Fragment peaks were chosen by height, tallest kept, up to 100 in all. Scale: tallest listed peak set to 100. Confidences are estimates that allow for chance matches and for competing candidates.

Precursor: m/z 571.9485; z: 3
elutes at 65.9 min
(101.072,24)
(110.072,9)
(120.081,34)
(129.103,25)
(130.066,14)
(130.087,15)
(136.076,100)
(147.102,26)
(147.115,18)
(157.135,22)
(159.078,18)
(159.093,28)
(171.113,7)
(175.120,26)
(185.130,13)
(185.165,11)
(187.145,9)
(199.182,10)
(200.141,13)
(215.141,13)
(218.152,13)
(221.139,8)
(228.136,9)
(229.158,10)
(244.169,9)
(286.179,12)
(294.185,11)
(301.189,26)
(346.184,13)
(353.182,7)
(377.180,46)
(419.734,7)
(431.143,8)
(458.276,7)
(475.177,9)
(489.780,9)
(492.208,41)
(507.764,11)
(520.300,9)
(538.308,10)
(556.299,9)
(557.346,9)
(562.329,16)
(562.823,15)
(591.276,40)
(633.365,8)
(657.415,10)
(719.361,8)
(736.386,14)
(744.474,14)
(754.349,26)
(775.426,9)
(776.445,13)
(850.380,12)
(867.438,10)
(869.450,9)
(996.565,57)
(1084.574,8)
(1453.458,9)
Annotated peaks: a1+ (101.072), imm. Y (136.076), imm. W (159.093), y1+ (175.120), b3-NH3+ (353.182), y3+ (377.180), y4-NH3+ (475.177), y4+ (492.208), b4+ (556.299), y5+ (591.276), b5+ (719.361), y6+ (754.349)
ID: QIQWYQLYVN[+0.9840]SDR
Estimated confidence: high
Formula: C78H112N20O24 | Calculated mass: 1712.8158 Da | Precursor error: +4.6 ppm | Matched intensity: 36% | Taxon: Saccharomyces cerevisiae | Precursor neutral mass: 1712.824 Da | Order not fixed by the main ion series: Q1-W4, Q6-L7, S11-D12

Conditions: The sample was taken from Saccharomyces cerevisiae. The sample: material: mitochondria; genotype: fmp40 deletion; method: Orbitrap Exploris 480, DDA positive mode. Digestion of the proteins employed trypsin. Fragmentation used: HCD.